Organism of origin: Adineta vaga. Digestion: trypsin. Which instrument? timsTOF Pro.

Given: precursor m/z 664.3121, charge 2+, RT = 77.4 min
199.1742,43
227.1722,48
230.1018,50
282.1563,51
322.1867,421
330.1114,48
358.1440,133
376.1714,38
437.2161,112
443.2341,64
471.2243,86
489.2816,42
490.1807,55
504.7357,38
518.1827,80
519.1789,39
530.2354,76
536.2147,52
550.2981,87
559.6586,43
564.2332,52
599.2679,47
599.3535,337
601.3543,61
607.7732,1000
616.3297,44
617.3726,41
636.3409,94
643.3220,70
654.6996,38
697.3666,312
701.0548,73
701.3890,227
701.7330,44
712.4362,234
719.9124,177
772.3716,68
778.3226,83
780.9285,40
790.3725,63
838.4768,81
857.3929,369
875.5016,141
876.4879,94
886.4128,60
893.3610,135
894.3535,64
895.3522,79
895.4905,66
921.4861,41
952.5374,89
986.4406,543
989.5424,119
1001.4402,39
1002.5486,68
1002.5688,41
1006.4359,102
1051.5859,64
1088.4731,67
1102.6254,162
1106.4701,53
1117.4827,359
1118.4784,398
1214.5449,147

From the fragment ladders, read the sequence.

For precursor m/z 664.3121 and charge 2+: neutral mass 1326.610 Da.

y ladder as read from the C-terminus, with water plus a proton (19.018) as the base:
y2 322.1867: +303.1689 = a mass that would fit F + R
y3 437.2161: +115.0294 = D
y4 550.2981: +113.0820 = L/I
y5 697.3666: +147.0685 = F
y6 857.3929: +160.0263 = C(+57.02)
y7 986.4406: +129.0477 = E
y8 1117.4827: +131.0421 = M
y9 1214.5449: +97.0622 = P
From the final y ion to the full peptide (MH+): 113.07 = L/I

b series read N-terminus first; origin at a proton (1.007):
b(n) 471.2243: +470.2170 = a gap (residues unknown)
b(n) 778.3226: +307.0983 = a mass that would fit C(+57.02) + F
b(n) 1006.4359: +228.1133 = a mass that would fit D + L/I, or E + V
From: last b ion; to: whole peptide (MH+ - H2O); difference: 303.17 = a mass that would fit F + R

Result: LPMEC[Carbamidomethyl]FLD{303.1689}, incomplete where a mass is shown. L stands for leucine or isoleucine, which have the same mass.

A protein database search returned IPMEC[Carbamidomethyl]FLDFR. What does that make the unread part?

- FR: calculated 303.170, observed 303.1689
Peptide mass: 1326.610 Da (calculated).

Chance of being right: 99%
Ions assigned: y(2) = 322.1867, internal-PME = 358.1440, y(3) = 437.2161, a(4) = 443.2341, b(4) = 471.2243, internal-C[Carbamidomethyl]FLD = 536.2147, y(4) = 550.2981, y(9)-NH3^2+ = 599.2679, y(9)^2+ = 607.7732, y(5) = 697.3666, b(6) = 778.3226, y(6) = 857.3929, y(7) = 986.4406, b(8) = 1006.4359, y(8) = 1117.4827, y(8) M+1 = 1118.4784, y(9) = 1214.5449